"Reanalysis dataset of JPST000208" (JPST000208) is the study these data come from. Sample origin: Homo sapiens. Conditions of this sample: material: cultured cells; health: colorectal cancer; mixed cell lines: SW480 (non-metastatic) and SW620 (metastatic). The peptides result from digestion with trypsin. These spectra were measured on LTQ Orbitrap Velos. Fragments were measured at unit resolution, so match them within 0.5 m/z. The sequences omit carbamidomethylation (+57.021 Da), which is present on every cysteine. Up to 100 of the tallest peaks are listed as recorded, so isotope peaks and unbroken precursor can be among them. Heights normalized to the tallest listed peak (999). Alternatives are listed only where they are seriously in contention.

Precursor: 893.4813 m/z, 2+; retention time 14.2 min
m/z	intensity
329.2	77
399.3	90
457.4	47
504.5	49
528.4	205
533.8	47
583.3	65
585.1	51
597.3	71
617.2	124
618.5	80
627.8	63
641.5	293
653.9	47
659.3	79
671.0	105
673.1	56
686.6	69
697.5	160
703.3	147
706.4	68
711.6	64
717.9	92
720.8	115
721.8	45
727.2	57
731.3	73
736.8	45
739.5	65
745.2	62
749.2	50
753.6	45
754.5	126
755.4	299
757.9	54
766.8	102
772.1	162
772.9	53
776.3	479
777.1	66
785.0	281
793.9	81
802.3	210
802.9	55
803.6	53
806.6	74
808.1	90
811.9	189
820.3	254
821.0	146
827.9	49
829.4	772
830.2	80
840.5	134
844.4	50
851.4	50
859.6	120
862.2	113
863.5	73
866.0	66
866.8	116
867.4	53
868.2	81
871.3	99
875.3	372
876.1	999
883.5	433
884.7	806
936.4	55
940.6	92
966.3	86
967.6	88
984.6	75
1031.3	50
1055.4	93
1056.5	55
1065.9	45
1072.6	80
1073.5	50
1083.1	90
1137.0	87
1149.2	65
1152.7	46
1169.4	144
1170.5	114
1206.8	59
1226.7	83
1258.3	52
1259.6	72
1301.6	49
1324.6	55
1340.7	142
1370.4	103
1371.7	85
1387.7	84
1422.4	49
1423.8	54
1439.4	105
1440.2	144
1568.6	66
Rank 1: RIEELNKTANGNVEAK - 99%
Modifications: none | Molecular formula: C74H128N24O27 | Calculated monoisotopic mass: 1784.9381 Da | Explained intensity: 30% | Observed mass: 1784.948 Da | Order taken from the database: R1-E3, V13-E14, A15-K16
Peaks accounted for:
884.7,p-H2O^2
883.5,b7
755.4,b6
641.5,b5
785.0,b14^2
802.3,y8
528.4,b4
1340.7,b12
617.2,y6
671.0,b12^2
1055.4,b9
399.3,b3
967.6,b8-NH3
1387.7,y13
1226.7,b11
329.2,y3-H2O
984.6,b8
731.3,y7
1568.6,b14
1056.5,b9 isotope
1152.7,b10-NH3